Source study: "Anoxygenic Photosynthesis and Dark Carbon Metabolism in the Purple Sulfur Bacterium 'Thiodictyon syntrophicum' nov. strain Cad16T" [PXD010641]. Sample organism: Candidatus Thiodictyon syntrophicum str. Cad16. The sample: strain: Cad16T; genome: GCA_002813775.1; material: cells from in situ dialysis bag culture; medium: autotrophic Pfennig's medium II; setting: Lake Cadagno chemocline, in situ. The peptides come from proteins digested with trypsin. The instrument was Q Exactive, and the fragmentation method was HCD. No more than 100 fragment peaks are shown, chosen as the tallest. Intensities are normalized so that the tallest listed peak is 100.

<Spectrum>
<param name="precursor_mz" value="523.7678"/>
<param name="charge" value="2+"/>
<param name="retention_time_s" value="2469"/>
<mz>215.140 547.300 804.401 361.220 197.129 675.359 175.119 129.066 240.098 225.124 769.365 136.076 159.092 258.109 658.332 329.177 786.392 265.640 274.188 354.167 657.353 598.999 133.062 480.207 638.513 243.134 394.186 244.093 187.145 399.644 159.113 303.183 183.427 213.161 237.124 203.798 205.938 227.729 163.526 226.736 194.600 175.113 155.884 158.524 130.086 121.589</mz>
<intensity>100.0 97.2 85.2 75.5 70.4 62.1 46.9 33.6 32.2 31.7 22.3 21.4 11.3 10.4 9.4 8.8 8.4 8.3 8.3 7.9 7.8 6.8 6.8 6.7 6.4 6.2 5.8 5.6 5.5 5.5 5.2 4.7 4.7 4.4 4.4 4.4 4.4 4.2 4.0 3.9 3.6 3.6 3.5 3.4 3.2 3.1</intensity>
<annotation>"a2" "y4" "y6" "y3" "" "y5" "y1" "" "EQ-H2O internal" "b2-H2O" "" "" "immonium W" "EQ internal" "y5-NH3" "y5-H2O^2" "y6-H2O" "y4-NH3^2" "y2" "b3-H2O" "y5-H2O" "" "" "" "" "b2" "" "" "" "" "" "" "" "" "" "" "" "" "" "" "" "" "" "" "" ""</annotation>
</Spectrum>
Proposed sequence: EIEQWSVR
Estimated probability: 0.99
Mods: none
Formula: C46H71N13O15
Calculated monoisotopic mass: 1045.5193 Da
Explained intensity: 70%
Bond coverage: 6 of 7
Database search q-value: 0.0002
Protein: Leucine--tRNA ligase (leuS, A0A2K8UFT2)
Position in protein: 187-194
Taxon: Candidatus Thiodictyon
Observed mass: 1045.521 Da